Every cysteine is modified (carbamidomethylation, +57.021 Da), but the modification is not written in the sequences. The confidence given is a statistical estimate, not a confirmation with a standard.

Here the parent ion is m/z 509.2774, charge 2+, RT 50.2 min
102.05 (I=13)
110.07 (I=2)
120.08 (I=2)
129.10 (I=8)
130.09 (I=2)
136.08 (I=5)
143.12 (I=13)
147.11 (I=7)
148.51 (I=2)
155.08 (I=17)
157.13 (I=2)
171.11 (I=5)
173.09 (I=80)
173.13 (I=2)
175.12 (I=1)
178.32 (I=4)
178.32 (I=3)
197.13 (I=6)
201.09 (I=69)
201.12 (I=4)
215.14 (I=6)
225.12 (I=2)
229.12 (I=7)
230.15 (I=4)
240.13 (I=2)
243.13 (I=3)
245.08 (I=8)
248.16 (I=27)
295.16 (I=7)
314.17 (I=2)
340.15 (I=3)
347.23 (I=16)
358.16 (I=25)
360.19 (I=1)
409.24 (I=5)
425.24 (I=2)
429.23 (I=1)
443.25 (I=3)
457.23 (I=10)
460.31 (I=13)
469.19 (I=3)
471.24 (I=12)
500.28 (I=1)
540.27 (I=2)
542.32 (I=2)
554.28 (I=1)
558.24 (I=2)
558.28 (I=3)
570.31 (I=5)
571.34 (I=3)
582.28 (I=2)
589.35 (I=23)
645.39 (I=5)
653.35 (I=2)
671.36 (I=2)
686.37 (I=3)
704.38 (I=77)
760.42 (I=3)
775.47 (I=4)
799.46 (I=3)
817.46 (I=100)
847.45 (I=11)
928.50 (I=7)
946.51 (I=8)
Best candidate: AEIDELVTK
Certainty: high, 99%
Molecular formula: C44H76N10O17; Precursor error: +1.2 ppm; Matched intensity: 82%; Cleavages seen: 8 of 8; Order not fixed by the main ion series: none
What each peak is: 102.05 immonium E; 129.10 y1-H2O; 130.09 y1-NH3; 147.11 y1; 173.09 a2; 173.13 int VT-CO; 201.09 b2; 201.12 int VT; 215.14 int EI-CO; 225.12 int EI-H2O; 229.12 int ID; 230.15 y2-H2O; 243.13 int EI; 245.08 int DE; 248.16 y2; 314.17 b3; 340.15 int EID-H2O; 347.23 y3; 358.16 int EID; 409.24 y7++; 443.25 int ELVT; 457.23 int DELV; 460.31 y4; 471.24 int IDEL; 558.24 b5; 571.34 y5-H2O; 589.35 y5; 686.37 y6-H2O; 704.38 y6; 799.46 y7-H2O; 817.46 y7; 928.50 y8-H2O; 946.51 y8

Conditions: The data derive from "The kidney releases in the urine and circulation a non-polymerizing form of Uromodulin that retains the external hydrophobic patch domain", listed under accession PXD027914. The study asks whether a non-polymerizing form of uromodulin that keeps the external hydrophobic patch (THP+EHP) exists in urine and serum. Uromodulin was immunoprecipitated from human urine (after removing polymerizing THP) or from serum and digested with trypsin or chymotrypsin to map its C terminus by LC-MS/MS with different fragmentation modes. Conditions of this sample: organism: Homo sapiens; method: Orbitrap Fusion Lumos, trypsin digest, EThcD. The protein sample was treated with trypsin for digestion. Fragmentation method: HCD.